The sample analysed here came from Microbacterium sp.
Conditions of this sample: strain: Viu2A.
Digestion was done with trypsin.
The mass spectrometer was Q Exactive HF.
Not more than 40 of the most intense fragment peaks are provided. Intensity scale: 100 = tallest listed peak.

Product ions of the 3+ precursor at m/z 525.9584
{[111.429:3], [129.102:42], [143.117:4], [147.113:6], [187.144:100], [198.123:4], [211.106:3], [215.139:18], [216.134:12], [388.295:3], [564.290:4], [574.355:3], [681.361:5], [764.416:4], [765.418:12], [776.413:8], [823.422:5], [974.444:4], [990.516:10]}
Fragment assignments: y1 147.113, y3 388.295, y5 574.355, y7 776.413, y9 990.516, y13 2+ 681.361, b2 215.139, y1-H2O 129.102, a2 187.144, internal-SK-H2O 198.123, internal-SK 216.134
Hits:
1) TLGVSKDVSDADLKK	0.90
Molecular formula: C67H118N18O25
Precursor mass error: +1.2 ppm
Explained intensity: 85%
Bonds covered: 6 of 14
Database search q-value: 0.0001